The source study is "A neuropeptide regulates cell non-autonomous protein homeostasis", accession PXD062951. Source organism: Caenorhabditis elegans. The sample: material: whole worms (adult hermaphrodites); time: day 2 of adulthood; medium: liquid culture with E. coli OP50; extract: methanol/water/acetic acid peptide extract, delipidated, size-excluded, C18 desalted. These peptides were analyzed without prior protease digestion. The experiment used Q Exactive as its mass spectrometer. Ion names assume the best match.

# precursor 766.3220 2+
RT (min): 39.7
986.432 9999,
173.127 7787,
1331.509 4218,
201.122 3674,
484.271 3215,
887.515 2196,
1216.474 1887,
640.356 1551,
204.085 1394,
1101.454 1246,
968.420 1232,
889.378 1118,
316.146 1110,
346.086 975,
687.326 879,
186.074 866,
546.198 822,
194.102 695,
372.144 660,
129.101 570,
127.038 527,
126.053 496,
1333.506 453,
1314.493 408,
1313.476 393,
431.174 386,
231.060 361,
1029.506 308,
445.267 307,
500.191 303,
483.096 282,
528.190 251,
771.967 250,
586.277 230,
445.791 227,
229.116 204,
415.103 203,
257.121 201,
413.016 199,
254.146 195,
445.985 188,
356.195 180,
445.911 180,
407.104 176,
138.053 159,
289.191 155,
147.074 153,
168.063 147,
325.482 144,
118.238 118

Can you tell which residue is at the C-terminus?
Threonine [T].

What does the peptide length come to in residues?
Number of residues: 14.

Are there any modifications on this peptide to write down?
No modification to report.

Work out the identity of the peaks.
y2 +HT at 257.121, y3 +D at 372.144, y5 +TI at 586.277, y6 +T at 687.326, y8 +SD at 889.378, y9 +P at 986.432, y10 +D at 1101.454, y11 +D at 1216.474, y12 +D at 1331.509, b2 +SI at 201.122, b3 +D at 316.146, b4 +D at 431.174, b5 +D at 546.198, y9-H2O at 968.420, b5-H2O at 528.190, a2 at 173.127, internal-ID at 229.116, internal-DD at 231.060, internal-DDD at 346.086

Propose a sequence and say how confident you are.
SIDDDPSDTTIDHT
Confidence: firm

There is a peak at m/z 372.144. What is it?
It is y3 at m/z 372.144: the last 3 residues (DHT), charge 1+.